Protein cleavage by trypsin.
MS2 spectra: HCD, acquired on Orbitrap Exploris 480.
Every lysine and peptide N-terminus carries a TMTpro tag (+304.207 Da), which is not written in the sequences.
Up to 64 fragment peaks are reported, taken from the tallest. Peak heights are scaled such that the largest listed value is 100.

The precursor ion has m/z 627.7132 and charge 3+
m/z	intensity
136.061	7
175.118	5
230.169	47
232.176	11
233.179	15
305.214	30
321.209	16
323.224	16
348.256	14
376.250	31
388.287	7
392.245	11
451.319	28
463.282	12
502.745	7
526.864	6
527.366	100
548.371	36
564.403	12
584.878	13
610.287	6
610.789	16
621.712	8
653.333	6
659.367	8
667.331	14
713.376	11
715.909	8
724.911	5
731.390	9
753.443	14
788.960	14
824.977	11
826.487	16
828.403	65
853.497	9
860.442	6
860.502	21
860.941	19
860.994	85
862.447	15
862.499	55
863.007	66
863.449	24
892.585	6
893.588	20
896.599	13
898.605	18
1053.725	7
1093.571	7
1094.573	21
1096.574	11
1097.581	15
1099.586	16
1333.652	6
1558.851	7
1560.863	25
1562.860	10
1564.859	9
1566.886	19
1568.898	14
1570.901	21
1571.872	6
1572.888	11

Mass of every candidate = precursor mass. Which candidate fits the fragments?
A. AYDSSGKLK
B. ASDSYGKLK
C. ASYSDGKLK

Answer: C
Matched b and y ions by option: 9 for A, 10 for B and 12 for C.

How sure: secure, 99%
Ion assignments: tag ion 305.214, a1 348.256, b1 376.250, y1 451.319, b2 463.282, y4(2+) 527.366, y2 564.403, y5(2+) 584.878, precursor-H2O(3+) 621.712, b7(2+) 659.367, b4 713.376, b8(2+) 715.909, y8(2+) 753.443, b5 828.403, y4 1053.725